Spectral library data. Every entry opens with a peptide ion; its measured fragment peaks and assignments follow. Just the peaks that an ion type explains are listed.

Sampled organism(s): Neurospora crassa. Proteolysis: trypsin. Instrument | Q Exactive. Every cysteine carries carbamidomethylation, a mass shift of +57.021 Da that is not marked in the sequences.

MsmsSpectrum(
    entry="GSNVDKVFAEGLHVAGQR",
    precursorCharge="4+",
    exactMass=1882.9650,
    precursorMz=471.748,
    peak_list=[
    (110.072,88,"immonium H"),
    (117.066,27,"a2"),
    (120.081,100,"immonium F"),
    (145.061,20,"b2"),
    (175.119,49,"y1"),
    (191.119,17,"internal FA-CO"),
    (219.113,13,"internal FA"),
    (244.129,17,"internal DK"),
    (258.108,15,"internal AEG"),
    (334.185,30,"y6++"),
    (360.198,20,"y3"),
    (419.243,23,"y8++"),
    (431.237,98,"y4"),
    (519.279,27,"y10++"),
    (530.305,79,"y5"),
    (592.813,33,"y11++"),
    (667.365,53,"y6"),
    (837.473,27,"y8"),
    (966.506,17,"y9")
]
)
Reliability: 98%

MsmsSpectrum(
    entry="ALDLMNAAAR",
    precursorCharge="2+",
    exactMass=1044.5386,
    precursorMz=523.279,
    peak_list=[
    (104.054,16,"immonium M"),
    (157.134,100,"a2"),
    (158.092,19,"y1-NH3"),
    (175.119,82,"y1"),
    (185.129,48,"b2"),
    (300.155,46,"b3"),
    (502.275,40,"y5"),
    (633.317,54,"y6"),
    (746.399,43,"y7"),
    (861.425,67,"y8")
]
)
Reliability: 99%

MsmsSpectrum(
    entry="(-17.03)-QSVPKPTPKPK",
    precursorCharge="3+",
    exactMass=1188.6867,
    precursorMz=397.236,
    peak_list=[
    (129.103,100,"y1-H2O"),
    (130.086,4,"y1-NH3"),
    (147.113,5,"y1"),
    (171.077,3,"a2"),
    (199.072,4,"b2"),
    (226.155,70,"y2-H2O"),
    (235.160,4,"y4++"),
    (244.166,27,"y2"),
    (327.203,4,"internal KPT"),
    (424.253,6,"internal PKPT"),
    (469.315,21,"y4"),
    (570.361,4,"y5"),
    (649.405,13,"y6-H2O"),
    (667.416,28,"y6")
]
)
Reliability: 99%

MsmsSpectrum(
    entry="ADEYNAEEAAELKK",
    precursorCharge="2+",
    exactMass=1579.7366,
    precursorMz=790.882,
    peak_list=[
    (102.056,37,"immonium E"),
    (129.103,93,"y1-H2O"),
    (130.087,21,"y1-NH3"),
    (136.076,61,"immonium Y"),
    (147.113,26,"y1"),
    (159.077,45,"a2"),
    (187.072,100,"b2"),
    (275.208,25,"y2"),
    (316.114,60,"b3"),
    (388.291,31,"y3"),
    (588.372,12,"y5"),
    (659.404,21,"y6"),
    (917.492,50,"y8"),
    (988.523,32,"y9"),
    (1102.576,40,"y10")
]
)
Reliability: 90%